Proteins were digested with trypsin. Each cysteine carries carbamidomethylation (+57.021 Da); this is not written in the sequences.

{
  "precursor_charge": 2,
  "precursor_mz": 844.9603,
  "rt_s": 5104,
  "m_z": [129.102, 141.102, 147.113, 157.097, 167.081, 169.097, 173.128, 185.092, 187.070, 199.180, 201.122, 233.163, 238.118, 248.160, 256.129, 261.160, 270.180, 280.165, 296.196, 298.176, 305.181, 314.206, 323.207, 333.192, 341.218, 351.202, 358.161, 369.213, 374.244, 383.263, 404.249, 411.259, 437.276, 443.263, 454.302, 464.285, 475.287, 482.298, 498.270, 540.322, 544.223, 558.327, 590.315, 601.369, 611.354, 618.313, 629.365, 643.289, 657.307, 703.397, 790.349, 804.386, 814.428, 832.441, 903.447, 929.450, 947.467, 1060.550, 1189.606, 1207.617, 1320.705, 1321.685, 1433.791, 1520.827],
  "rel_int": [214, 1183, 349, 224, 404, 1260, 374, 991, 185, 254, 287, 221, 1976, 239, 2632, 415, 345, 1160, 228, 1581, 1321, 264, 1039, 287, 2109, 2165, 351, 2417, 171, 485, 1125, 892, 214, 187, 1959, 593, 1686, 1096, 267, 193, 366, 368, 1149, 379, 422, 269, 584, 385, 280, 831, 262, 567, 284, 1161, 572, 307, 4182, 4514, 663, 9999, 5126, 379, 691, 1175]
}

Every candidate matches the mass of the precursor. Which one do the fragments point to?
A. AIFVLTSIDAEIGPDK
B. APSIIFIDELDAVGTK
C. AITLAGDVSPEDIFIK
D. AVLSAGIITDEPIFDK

The answer is B.

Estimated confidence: very strong
Fragment annotation: y1-H2O+ at 129.102; a2+ at 141.102; y1+ at 147.113; internal-VG at 157.097; internal-PS-H2O at 167.081; b2+ at 169.097; internal-SI-CO at 173.128; internal-PS at 185.092; internal-DA at 187.070; internal-SI at 201.122; internal-IF-CO at 233.163; b3-H2O+ at 238.118; y2+ at 248.160; b3+ at 256.129; internal-IF at 261.160; internal-PSI-H2O at 280.165; internal-SII-H2O at 296.196; internal-PSI at 298.176; y3+ at 305.181; internal-SII at 314.206; a4+ at 341.218; b4-H2O+ at 351.202; internal-IDE at 358.161; b4+ at 369.213; internal-IIF at 374.244; y4+ at 404.249; internal-PSII at 411.259; a5+ at 454.302; b5-H2O+ at 464.285; y5+ at 475.287; b5+ at 482.298; internal-PSIIF at 558.327; y6+ at 590.315; a6+ at 601.369; b6-H2O+ at 611.354; b6+ at 629.365; y7+ at 703.397; y8-H2O+ at 814.428; y8+ at 832.441; y9-H2O+ at 929.450; y9+ at 947.467; y10+ at 1060.550; y11-H2O+ at 1189.606; y11+ at 1207.617; y12+ at 1320.705; y13+ at 1433.791; y14+ at 1520.827